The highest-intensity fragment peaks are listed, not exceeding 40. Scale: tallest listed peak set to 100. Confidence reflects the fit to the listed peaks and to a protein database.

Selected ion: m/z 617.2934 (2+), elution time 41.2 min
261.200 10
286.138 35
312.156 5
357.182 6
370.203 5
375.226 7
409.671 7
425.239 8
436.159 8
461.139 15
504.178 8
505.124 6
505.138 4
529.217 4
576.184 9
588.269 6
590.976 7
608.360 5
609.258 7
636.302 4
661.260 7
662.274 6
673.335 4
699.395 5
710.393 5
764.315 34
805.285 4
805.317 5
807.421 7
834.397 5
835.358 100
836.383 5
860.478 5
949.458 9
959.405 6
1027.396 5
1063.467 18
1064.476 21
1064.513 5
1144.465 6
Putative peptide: GIDIANDC[Carbamidomethyl]DLK
Chance of being right: 99%
Modified residues: carbamidomethylation on C8
Formula: C50H84N14O20S
Calculated monoisotopic mass: 1232.5707 Da
Protein: DNA polymerase III subunit gamma/tau (dnaX, A0A1M5UIV5)
Protein positions: 318-328
Protein's organism: Flavobacterium johnsoniae
Peak annotations: y7+ (835.358), b3+ (286.138), y6+ (764.315), y9+ iso1 (1064.476), y9+ (1063.467), ANDC[Carbamidomethyl] internal (461.139), y3+ (375.226), y7-NH3++ (409.671)

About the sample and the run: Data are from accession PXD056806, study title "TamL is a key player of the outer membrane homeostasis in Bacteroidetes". Source organism: Flavobacterium johnsoniae. Recorded for this sample: medium: CYE medium. Protein digestion was performed with trypsin. The peptides were measured on timsTOF Pro.